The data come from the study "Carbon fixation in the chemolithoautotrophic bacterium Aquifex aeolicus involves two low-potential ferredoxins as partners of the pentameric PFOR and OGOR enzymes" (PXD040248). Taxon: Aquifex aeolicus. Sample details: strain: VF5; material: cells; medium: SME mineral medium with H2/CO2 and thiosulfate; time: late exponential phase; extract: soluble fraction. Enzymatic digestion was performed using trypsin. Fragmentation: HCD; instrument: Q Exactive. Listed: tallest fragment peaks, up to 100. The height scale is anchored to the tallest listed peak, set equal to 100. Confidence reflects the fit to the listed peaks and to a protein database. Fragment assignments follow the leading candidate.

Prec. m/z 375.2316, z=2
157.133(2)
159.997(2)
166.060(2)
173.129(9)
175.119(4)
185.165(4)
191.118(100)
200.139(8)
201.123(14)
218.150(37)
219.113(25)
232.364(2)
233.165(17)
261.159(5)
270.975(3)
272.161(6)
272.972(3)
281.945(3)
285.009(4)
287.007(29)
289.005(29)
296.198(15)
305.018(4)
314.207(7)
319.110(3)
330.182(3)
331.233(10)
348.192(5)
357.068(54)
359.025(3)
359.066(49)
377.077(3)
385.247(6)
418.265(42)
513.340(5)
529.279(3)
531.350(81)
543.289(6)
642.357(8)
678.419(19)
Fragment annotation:
* 218.150 = y2 +AK
* 331.233 = y3 +I
* 418.265 = y4 +S
* 531.350 = y5 +L
* 678.419 = y6 +F
* 219.113 = b2 +AF
* 200.139 = y2-H2O
* 201.123 = y2-NH3
* 314.207 = y3-NH3
* 513.340 = y5-H2O
* 191.118 = a2
* 233.165 = internal FL-CO
* 261.159 = internal FL
* 272.161 = internal SIA
* 330.182 = internal FLS-H2O
* 348.192 = internal FLS
* 385.247 = internal LSIA
Candidate peptides:
* AFLSIAK, confident
Elemental formula: C36H60N8O9
Calculated mass: 748.4483 Da
Explained intensity: 61%
Neutral mass: 748.449 Da
Residues whose order the peaks leave open: A6-K7